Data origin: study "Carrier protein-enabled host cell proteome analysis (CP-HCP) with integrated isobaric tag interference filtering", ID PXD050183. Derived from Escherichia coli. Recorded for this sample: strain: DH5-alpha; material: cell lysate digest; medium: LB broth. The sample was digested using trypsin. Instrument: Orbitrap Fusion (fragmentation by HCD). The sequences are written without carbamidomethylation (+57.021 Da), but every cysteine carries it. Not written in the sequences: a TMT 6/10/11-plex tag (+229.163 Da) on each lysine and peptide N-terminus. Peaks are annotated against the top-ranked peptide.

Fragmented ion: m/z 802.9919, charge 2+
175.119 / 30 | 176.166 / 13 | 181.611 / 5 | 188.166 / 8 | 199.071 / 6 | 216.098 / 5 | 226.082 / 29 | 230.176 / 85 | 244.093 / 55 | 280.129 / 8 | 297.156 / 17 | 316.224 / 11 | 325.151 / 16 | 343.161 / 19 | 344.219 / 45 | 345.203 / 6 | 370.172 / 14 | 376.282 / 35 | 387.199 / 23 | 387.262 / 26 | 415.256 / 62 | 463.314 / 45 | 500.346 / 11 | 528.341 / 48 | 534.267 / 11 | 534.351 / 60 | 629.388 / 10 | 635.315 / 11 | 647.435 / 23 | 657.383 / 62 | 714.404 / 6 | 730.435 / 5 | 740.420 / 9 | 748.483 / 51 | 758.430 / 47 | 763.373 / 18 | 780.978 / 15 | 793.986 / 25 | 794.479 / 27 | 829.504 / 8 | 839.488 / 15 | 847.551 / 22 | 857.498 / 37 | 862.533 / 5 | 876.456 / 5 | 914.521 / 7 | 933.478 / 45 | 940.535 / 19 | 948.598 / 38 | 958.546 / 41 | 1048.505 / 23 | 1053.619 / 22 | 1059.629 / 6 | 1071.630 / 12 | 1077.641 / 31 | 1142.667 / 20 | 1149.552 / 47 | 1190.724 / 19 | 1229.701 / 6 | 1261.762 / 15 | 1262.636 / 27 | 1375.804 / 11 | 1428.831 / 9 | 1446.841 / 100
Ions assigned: 316.22 a1, 344.22 b1, 376.28 y1, 387.26 a2, 415.26 b2, 463.31 y2, 500.35 a3, 528.34 b3, 534.35 y3, 629.39 a4, 647.44 y4, 657.38 b4, 730.44 a5, 740.42 b5-H2O, 748.48 y5, 758.43 b5, 793.99 p-H2O++, 794.48 p-NH3++, 829.50 a6, 839.49 b6-H2O, 847.55 y6, 857.50 b6, 940.54 b7-H2O, 948.60 y7, 958.55 b7, 1053.62 b8-H2O, 1059.63 y8-H2O, 1071.63 b8, 1077.64 y8, 1142.67 b9, 1190.72 y9, 1229.70 b10, 1261.76 y10
Matches:
* NALETVTIASK [99%]
Modifications: only the fixed ones | Formula: C65[13C]8H127N15[15N]2O22 | Monoisotopic mass: 1603.9551 Da | Error: +8.8 ppm | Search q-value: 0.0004 | Source protein: Large ribosomal subunit protein bL9 (rplI, P0A7R3) | Position in protein: 73-83 | Neutral mass: 1603.969 Da | Residues whose order the peaks leave open: none